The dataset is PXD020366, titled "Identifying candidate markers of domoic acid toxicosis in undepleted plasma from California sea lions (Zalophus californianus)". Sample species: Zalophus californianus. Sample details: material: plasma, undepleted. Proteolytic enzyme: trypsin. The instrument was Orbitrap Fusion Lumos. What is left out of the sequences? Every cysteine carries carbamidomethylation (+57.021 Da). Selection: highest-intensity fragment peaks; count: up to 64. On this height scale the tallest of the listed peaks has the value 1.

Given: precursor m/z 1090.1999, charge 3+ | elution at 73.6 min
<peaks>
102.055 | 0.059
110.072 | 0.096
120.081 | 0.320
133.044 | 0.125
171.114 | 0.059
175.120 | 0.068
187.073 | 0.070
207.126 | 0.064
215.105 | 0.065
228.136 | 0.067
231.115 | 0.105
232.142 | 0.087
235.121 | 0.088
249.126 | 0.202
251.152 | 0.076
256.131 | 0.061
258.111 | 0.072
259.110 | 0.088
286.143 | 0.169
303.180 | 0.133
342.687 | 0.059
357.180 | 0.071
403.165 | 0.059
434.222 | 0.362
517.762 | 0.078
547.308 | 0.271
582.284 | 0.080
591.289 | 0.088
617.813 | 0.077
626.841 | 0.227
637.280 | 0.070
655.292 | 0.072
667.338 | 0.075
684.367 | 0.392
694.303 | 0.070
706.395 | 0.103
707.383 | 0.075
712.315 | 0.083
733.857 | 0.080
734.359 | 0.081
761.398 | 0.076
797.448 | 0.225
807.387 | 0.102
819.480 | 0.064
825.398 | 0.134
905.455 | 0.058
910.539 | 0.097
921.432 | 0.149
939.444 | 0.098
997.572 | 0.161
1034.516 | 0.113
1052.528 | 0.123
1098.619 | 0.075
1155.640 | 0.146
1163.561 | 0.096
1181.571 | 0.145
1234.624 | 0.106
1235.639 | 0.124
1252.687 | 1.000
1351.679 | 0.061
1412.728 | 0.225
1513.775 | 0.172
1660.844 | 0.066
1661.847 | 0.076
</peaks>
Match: EFGSPHGINLEAVDAAFTCPGTSLLHIMAGR (near certain)
Formula: C143H222N40O44S2 | Calculated mass: 3267.5805 Da | Mass error: -0.8 ppm | Share of listed intensity explained: 88% | Cleavages seen: 23 of 30 | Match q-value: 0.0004 | Protein match: Hemopexin (HPX, A0A6J2C3G1) | Protein positions: 349-379 | Precursor neutral mass: 3267.578 Da | Order not fixed by the main ion series: E1-H6, A12-V13
Fragment matches: 175.120 y1 | 232.142 y2 | 303.180 y3 | 434.222 y4 | 547.308 y5 | 684.367 y6 | 342.687 y6^2 | 797.448 y7 | 910.539 y8 | 997.572 y9 | 1098.619 y10 | 1155.640 y11 | 1252.687 y12 | 1412.728 y13 | 1513.775 y14 | 1660.844 y15 | 655.292 b6 | 712.315 b7 | 825.398 b8 | 939.444 b9 | 1052.528 b10 | 1181.571 b11 | 591.289 b11^2 | 1351.679 b13 | 733.857 b14^2 | 667.338 y6-NH3 | 259.110 b2-H2O | 403.165 b4-H2O | 637.280 b6-H2O | 694.303 b7-H2O | 807.387 b8-H2O | 921.432 b9-H2O | 1034.516 b10-H2O | 517.762 b10-H2O^2 | 1163.561 b11-H2O | 582.284 b11-H2O^2 | 102.055 a1 | 249.126 a2 | 171.114 internal-GI | 187.073 internal-DA | 207.126 internal-PH-CO | 215.105 internal-VD | 228.136 internal-IN | 235.121 internal-PH | 251.152 internal-LH | 256.131 internal-PGT | 258.111 internal-DAA | 286.143 internal-AVD | 357.180 internal-NLE | 110.072 immonium H | 120.081 immonium F | 133.044 immonium C(cam) | 734.359 b14^2 isotope | 1661.847 y15 isotope